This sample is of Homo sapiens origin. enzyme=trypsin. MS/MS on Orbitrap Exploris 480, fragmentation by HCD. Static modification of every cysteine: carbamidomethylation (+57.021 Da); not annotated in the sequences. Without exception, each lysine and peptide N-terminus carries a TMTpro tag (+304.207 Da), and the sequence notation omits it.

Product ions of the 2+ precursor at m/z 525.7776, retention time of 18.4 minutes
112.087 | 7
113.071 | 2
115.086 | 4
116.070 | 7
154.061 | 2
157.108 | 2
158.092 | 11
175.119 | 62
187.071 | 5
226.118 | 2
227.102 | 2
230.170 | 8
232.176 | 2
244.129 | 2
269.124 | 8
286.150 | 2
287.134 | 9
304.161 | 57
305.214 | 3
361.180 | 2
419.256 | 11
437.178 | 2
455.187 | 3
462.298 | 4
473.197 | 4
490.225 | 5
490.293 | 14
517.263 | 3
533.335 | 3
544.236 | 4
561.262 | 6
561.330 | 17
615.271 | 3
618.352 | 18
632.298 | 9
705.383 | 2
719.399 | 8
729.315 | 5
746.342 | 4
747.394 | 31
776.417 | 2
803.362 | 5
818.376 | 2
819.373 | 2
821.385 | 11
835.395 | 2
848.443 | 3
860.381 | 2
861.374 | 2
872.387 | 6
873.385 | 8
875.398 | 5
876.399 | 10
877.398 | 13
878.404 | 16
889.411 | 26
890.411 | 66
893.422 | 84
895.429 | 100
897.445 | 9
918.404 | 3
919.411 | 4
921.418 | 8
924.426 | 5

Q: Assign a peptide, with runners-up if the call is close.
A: NAAGEER
Conf.: 0.99
Other candidates: none

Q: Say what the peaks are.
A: y1 +R at 175.119, y2 +E at 304.161, y4 +GE at 490.225, y5 +A at 561.262, y6 +A at 632.298, b1 +N at 419.256, b2 +A at 490.293, b3 +A at 561.330, b4 +G at 618.352, b5 +E at 747.394, y1-H2O at 157.108, y1-NH3 at 158.092, y2-H2O at 286.150, y2-NH3 at 287.134, y4-NH3 at 473.197, y5-NH3 at 544.236, y6-NH3 at 615.271, a2 at 462.298, a3 at 533.335, a5 at 719.399, prec-NH3++ at 517.263, immonium R-NH3 at 112.087, whole tag at 305.214